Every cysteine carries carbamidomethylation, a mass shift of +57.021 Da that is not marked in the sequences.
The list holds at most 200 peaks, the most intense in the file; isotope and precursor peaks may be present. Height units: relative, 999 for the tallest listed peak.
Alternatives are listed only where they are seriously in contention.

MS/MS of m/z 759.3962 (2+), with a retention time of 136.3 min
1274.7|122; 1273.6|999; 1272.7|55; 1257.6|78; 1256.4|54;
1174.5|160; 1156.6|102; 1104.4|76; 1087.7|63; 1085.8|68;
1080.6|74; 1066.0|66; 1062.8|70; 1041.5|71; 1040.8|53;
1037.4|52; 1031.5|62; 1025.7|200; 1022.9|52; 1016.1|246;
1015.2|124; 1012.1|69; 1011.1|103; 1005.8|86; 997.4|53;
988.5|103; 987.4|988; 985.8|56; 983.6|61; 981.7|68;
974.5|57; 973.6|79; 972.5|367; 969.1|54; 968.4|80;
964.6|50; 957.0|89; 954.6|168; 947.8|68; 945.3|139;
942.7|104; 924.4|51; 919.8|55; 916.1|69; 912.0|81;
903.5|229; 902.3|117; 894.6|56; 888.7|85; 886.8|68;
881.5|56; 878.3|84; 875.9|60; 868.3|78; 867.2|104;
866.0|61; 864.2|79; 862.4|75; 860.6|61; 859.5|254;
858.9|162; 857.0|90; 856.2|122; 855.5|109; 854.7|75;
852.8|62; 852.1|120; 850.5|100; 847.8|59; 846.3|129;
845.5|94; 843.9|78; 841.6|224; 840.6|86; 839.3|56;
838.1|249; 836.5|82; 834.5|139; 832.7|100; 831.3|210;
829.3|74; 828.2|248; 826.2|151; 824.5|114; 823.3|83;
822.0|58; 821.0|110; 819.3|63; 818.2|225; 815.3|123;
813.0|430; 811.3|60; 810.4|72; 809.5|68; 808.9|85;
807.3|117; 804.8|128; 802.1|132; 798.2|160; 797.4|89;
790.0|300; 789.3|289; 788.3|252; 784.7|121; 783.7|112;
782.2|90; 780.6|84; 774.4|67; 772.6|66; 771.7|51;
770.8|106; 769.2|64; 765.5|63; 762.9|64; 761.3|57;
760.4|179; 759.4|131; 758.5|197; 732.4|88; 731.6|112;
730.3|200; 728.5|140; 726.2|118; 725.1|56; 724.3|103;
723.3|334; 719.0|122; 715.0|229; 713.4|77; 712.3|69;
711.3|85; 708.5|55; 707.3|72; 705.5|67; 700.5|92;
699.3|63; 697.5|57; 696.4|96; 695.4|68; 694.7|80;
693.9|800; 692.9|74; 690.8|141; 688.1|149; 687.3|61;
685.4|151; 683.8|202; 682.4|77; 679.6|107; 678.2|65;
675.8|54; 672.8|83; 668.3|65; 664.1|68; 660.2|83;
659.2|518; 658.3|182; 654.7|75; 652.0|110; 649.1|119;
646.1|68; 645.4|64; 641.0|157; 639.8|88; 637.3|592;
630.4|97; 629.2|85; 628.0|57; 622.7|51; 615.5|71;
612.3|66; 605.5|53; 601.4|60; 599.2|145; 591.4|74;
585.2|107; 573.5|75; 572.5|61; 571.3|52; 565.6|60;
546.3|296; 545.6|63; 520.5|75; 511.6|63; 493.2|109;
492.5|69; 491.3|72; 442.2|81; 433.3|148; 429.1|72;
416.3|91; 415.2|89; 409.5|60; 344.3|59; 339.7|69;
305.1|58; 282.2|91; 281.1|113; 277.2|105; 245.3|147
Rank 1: [+42.0106]-DFQLLENNSAVLL
P(correct): 90%
PTMs: acetylation on the N-terminus
Molecular formula: C68H108N16O23
Calculated mass: 1516.7773 Da
Mass error: +0.3 ppm
Share of listed intensity explained: 17%
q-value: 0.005
Organism: Schizosaccharomyces pombe
Observed mass: 1516.778 Da
Order taken from the database: D1-F2, N8-S9
Annotation:
y2: 245.3
b2: 305.1
y3: 344.3
y4: 415.2
b3: 433.3
b4: 546.3
b5: 659.2
b5 iso1: 660.2
y7: 730.3
b6: 788.3
y8: 859.5
y8 iso1: 860.6
b7: 902.3
y9: 972.5
y9 iso1: 973.6
b10: 1174.5
b11: 1273.6
b11 iso1: 1274.7

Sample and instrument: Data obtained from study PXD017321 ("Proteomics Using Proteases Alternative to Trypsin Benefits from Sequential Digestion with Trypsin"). The sample was obtained from Schizosaccharomyces pombe OY26. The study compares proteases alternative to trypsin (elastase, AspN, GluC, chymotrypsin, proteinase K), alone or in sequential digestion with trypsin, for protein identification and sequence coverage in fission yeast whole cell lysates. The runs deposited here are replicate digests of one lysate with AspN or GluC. The peptides result from digestion with Asp-N. Peptides were fragmented with CID and the spectra were recorded on LTQ Orbitrap Elite. Fragment tolerance: 0.5 m/z.